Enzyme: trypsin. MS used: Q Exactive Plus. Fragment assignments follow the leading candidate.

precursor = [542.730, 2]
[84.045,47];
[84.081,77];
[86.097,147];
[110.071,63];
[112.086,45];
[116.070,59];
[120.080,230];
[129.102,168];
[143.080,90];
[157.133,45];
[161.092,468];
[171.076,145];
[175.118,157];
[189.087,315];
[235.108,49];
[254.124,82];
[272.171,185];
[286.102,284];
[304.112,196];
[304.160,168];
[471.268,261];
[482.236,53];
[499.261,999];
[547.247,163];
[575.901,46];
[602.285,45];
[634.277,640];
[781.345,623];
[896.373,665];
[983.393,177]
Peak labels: y7 896.37 | y5 634.28 | y6 781.35 | a2 161.09 | b2 189.09 | b3-H2O 286.10 | immonium F 120.08 | b3 304.11 | y8 983.39 | y2 304.16 | y4 547.25 | y1 175.12 | b2-H2O 171.08 | internal FS 235.11 | immonium E-H2O 84.05 | immonium R-NH3 112.09
Shortlist:
#1 TSDFSNEER | 99%
Modifications: none | Explained intensity: 65% | Bond coverage: 7 of 8 | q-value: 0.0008 | Cleavage: one end was not made by the enzyme